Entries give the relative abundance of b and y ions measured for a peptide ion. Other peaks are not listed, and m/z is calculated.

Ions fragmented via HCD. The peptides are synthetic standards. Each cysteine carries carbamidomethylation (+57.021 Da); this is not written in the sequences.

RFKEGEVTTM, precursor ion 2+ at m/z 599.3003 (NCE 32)
#1 150.058	45% <y1>
#2 251.106	100% <y2>
#3 304.177	8% <b2>
#4 352.154	14% <y3>
#5 374.193	13% <b6 2+>
#6 423.727	23% <b7 2+>
#7 432.272	11% <b3>
#8 474.251	33% <b8 2+>
#9 524.775	35% <b9 2+>
#10 561.314	19% <b4>
#11 618.336	11% <b5>
#12 747.378	96% <b6>
#13 846.447	66% <b7>
#14 947.495	42% <b8>
#15 1048.542	8% <b9>

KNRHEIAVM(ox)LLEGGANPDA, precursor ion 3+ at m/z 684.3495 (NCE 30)
#1 205.082	6% <y2>
#2 302.135	100% <y3>
#3 416.178	3% <y4>
#4 425.238	5% <b7 2+>
#5 474.772	10% <b8 2+>
#6 536.305	4% <b4>
#7 548.290	26% <b9 2+>
#8 604.832	29% <b10 2+>
#9 661.374	32% <b11 2+>
#10 665.348	6% <b5>
#11 725.895	23% <b12 2+>
#12 754.406	8% <b13 2+>
#13 778.432	9% <b6>
#14 782.917	30% <b14 2+>
#15 818.435	33% <b15 2+>
#16 849.469	5% <b7>
#17 875.457	70% <b16 2+>
#18 948.537	9% <b8>
#19 1095.573	4% <b9>

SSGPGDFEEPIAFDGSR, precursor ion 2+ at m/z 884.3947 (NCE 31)
#1 175.119	5% <y1>
#2 262.151	1% <y2>
#3 319.172	39% <y3>
#4 386.167	2% <b5>
#5 434.199	12% <y4>
#6 501.194	4% <b6>
#7 581.268	14% <y5>
#8 648.262	3% <b7>
#9 652.305	23% <y6>
#10 765.389	4% <y7>
#11 768.852	15% <y14 2+>
#12 777.305	2% <b8>
#13 797.363	8% <y15 2+>
#14 862.442	100% <y8>
#15 906.348	3% <b9>
#16 991.484	33% <y9>
#17 1120.527	35% <y10>
#18 1267.595	27% <y11>
#19 1382.622	7% <y12>
#20 1439.644	8% <y13>
#21 1536.697	2% <y14>

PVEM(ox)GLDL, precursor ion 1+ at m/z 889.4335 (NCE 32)
#1 197.128	55% <b2>
#2 247.129	16% <y2>
#3 326.171	100% <b3>
#4 360.213	3% <y3>
#5 417.234	6% <y4>
#6 473.206	50% <b4>
#7 530.228	46% <b5>
#8 564.270	18% <y5>
#9 643.312	35% <b6>
#10 693.312	11% <y6>
#11 758.339	60% <b7>
#12 792.381	2% <y7>

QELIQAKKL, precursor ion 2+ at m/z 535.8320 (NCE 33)
#1 132.102	20% <y1>
#2 258.108	48% <b2>
#3 260.197	100% <y2>
#4 294.197	6% <y5 2+>
#5 350.739	15% <y6 2+>
#6 371.193	39% <b3>
#7 388.292	35% <y3>
#8 407.281	13% <y7 2+>
#9 459.329	43% <y4>
#10 470.285	33% <b8 2+>
#11 484.277	9% <b4>
#12 587.388	72% <y5>
#13 700.472	61% <y6>
#14 811.467	9% <b7>
#15 813.556	56% <y7>
#16 942.598	13% <y8>

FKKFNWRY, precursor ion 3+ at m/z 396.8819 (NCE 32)
#1 182.081	12% <y1>
#2 276.171	8% <b2>
#3 338.182	21% <y2>
#4 404.266	5% <b3>
#5 457.238	25% <y6 2+>
#6 521.285	33% <y7 2+>
#7 524.262	41% <y3>
#8 551.334	8% <b4>
#9 638.305	35% <y4>
#10 785.373	100% <y5>
#11 913.468	38% <y6>

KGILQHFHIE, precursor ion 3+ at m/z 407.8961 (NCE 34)
#1 148.060	100% <y1>
#2 186.124	5% <b2>
#3 261.145	50% <y2>
#4 299.208	19% <b3>
#5 339.208	10% <b6 2+>
#6 341.669	17% <y5 2+>
#7 398.203	64% <y3>
#8 405.698	5% <y6 2+>
#9 412.292	29% <b4>
#10 412.742	5% <b7 2+>
#11 462.240	21% <y7 2+>
#12 481.272	24% <b8 2+>
#13 518.782	5% <y8 2+>
#14 540.350	5% <b5>
#15 545.272	26% <y4>
#16 547.293	24% <y9 2+>
#17 677.409	14% <b6>
#18 682.331	29% <y5>
#19 810.389	7% <y6>
#20 824.478	26% <b7>
#21 923.473	12% <y7>